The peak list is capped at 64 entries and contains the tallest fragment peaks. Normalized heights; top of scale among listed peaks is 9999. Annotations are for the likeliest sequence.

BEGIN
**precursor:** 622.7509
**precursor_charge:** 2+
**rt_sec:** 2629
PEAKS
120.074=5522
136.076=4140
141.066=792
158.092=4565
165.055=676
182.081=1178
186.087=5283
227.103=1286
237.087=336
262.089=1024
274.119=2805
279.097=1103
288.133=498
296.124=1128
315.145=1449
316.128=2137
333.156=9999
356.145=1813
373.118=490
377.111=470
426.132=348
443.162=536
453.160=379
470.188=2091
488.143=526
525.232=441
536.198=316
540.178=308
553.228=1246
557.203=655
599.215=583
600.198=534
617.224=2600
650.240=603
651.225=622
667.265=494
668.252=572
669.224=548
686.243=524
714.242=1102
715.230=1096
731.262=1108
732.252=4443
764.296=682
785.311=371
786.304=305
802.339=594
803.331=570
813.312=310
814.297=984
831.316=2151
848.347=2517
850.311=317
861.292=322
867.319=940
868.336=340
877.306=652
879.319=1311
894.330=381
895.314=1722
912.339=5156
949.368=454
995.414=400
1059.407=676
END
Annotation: 182.081 is y1; 296.124 is y2; 443.162 is y3; 557.203 is y4; 686.243 is y5; 912.339 is y7; 1059.407 is y8; 186.087 is b2; 333.156 is b3; 802.339 is b7; 949.368 is b8; 279.097 is y2-NH3; 426.132 is y3-NH3; 540.178 is y4-NH3; 669.224 is y5-NH3; 848.347 is y7-CH4SO; 894.330 is y7-H2O; 895.314 is y7-NH3; 995.414 is y8-CH4SO; 315.145 is b3-H2O; 316.128 is b3-NH3; 785.311 is b7-NH3; 158.092 is a2; 227.103 is int(PE); 356.145 is int(PEE); 470.188 is int(PEEN); 617.224 is int(PEENM(ox)); 731.262 is int(PEENM(ox)N); 136.076 is imm. Y
Putative IDs:
1) NAFPEENM(ox)NY (prob. 0.99)
Calculated monoisotopic mass: 1243.4816 Da | Precursor error: +4.6 ppm | Share of listed intensity explained: 62% | Cleavages seen: 7 of 9 | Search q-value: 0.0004 | Taxon: Homo sapiens | Precursor neutral mass: 1243.487 Da | Residues whose order the peaks leave open: N1-A2, P4-E5

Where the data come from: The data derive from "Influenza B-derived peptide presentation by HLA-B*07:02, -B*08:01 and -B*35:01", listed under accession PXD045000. This one is from Homo sapiens. Experimental condition: strain: C1R.B*35:01; material: B-lymphoblastoid cells; genotype: transfected with HLA-B*35:01; treatment: uninfected; extract: HLA class I peptides immunopurified with W6/32 antibody; fraction: pool 6. No enzymatic digestion preceded the measurement of these peptides. The instrument was Q Exactive.